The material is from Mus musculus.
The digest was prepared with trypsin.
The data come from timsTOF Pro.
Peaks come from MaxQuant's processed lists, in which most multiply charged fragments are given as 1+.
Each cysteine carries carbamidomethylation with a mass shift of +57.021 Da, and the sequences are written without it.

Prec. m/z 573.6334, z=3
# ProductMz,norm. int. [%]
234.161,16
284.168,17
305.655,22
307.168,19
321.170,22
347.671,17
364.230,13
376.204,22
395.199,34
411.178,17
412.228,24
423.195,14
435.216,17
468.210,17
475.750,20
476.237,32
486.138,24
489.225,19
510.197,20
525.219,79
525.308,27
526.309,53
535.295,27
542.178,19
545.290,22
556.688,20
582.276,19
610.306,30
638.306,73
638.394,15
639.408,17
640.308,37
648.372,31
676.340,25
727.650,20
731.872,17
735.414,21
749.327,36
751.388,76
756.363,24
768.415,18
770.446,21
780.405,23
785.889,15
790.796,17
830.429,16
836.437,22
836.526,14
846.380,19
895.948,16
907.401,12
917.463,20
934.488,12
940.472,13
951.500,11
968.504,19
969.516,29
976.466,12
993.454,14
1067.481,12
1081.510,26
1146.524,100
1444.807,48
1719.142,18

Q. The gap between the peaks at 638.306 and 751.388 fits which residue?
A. Subtraction gives 113.082, which matches the residue mass of leucine or isoleucine (L/I) (113.084).

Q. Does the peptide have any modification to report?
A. No, none.

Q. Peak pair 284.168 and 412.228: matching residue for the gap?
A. Peak-to-peak difference 128.060; matches glutamine (Q), residue mass 128.059.

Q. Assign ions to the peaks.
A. 284.168 y2, 364.230 int HLL, 376.204 b6 2+, 395.199 y3-NH3, 411.178 int CHL, 412.228 y3, 475.750 y8-H2O 2+, 476.237 y8-NH3 2+, 525.219 b4, 525.308 y4, 610.306 a5, 638.306 b5, 638.394 y5, 735.414 y6-NH3, 751.388 b6, 951.500 y8-NH3, 968.504 y8, 1081.510 b9, 1444.807 y12

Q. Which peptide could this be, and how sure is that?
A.
- NCHLLIESNLIQHK - 90%

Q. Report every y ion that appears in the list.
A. y2, y3, y4, y5, y8 and y12.

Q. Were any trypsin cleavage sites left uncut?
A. None present.

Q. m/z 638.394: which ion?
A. m/z 638.394 is y5: the last 5 residues (LIQHK), charge 1+.

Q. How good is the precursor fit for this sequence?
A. m/z calculated: 573.6384. Resulting error: -8.7 ppm.